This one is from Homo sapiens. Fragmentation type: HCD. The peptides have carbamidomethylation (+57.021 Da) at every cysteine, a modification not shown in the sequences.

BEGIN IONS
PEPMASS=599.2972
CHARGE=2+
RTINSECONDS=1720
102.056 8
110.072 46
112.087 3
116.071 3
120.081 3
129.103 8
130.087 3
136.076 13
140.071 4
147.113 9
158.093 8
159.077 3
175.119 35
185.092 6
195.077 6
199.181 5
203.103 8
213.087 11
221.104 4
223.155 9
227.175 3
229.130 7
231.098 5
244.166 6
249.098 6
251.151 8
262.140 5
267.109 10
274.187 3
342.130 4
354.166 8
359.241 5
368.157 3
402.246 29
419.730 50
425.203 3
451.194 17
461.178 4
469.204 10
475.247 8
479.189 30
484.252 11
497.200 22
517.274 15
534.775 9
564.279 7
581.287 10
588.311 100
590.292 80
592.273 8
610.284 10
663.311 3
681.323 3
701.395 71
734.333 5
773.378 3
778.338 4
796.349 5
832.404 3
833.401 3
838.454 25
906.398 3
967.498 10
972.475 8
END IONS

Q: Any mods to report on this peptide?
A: Yes. To report: deamidation on Q3.

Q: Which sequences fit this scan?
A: ETQ[Deamidated]HIADQVR (almost certain)

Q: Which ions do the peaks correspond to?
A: y5 (588.311), p-H2O 2+ (590.292), y6 (701.395), y7 2+ (419.730), imm H (110.072), y1 (175.119), b4-H2O (479.189), y3 (402.246), y7 (838.454), b4 (497.200), y4 (517.274), y8 2+ (484.252), b2-H2O (213.087), int Q[Deamidated]H (267.109), y8 (967.498), a4 (469.204), b5 (610.284), y9 2+ (534.775), int HI-CO (223.155), a1 (102.056), b5-H2O (592.273), y8-H2O 2+ (475.247), y1-NH3 (158.093), a2 (203.103), int HI (251.151), b2 (231.098), b7 (796.349), b7-H2O (778.338), b3-H2O (342.130), b6-H2O (663.311), b6 (681.323), y2 (274.187), imm R-NH3 (112.087), int TQ[Deamidated]H (368.157), b8-H2O (906.398)

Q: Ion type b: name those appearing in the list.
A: b2, b4, b5, b6 and b7.

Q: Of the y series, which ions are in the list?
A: y1, y2, y3, y4, y5, y6, y7, y8 and y9.